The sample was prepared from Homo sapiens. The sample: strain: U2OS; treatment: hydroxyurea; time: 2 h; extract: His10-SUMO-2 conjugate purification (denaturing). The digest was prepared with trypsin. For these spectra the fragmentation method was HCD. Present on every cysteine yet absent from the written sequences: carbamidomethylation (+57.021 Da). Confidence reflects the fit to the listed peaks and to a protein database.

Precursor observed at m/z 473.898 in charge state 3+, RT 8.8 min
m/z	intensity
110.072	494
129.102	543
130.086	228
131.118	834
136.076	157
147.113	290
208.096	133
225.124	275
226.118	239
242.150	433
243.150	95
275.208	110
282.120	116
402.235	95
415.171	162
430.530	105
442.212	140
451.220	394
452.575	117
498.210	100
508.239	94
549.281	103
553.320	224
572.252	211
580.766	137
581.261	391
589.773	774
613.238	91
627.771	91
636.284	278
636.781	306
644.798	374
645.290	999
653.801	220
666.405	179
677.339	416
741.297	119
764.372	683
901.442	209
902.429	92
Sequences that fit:
1) LQYNHSGACNKK: firm
Formula: C59H94N20O19S
Monoisotopic mass: 1418.6725 Da
Share of listed intensity explained: 68%
From protein: BEN domain-containing protein 3 (BEND3, Q5T5X7)
Protein positions: 759-770
Observed mass: 1418.672 Da
Fragment annotation: 110.072: imm(H), 129.102: y1-H2O+, 130.086: y1-NH3+, 136.076: imm(Y), 147.113: y1+, 225.124: b2-NH3+, 242.150: b2+, 275.208: y2+, 282.120: int. HSG, 415.171: int. YNH, 442.212: y8-H2O++, 451.220: y8++, 508.239: y9++, 549.281: y4+, 580.766: y10-H2O++, 581.261: y10-NH3++, 589.773: y10++, 644.798: y11-H2O++, 645.290: y11-NH3++, 653.801: y11++, 677.339: y6+, 764.372: y7+